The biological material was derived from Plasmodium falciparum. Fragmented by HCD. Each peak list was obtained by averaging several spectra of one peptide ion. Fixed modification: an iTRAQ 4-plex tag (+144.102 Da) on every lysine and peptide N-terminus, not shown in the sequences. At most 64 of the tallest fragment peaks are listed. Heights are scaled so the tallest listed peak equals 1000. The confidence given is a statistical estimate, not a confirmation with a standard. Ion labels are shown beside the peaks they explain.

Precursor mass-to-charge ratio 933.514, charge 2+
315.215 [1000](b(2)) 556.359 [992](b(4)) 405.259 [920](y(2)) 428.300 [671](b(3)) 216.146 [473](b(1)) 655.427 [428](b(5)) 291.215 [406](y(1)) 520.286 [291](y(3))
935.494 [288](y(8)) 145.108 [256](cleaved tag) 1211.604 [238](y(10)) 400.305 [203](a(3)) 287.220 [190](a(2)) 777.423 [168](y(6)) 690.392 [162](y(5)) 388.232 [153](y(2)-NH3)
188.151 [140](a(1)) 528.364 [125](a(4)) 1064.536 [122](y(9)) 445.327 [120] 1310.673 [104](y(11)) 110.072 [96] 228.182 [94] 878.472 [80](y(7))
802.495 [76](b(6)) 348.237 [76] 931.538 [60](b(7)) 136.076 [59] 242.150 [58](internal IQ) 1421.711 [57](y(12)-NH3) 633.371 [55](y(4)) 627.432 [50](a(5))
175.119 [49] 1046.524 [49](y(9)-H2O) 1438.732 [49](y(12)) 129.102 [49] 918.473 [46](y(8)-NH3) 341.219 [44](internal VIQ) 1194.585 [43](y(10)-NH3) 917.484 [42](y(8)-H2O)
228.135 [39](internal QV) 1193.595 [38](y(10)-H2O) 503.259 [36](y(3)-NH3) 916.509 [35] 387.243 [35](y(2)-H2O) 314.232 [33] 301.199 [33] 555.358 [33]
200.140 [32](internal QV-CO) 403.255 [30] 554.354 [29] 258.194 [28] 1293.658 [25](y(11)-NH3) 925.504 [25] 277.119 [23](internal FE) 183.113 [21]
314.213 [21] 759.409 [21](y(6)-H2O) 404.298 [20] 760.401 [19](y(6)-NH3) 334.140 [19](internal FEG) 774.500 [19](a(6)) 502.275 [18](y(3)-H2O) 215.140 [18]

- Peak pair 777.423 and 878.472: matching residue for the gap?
  With a residue mass of 101.048, threonine (T) matches the gap of 101.049.

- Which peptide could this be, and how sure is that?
  AVIQVFEGTSGIDNK (99%)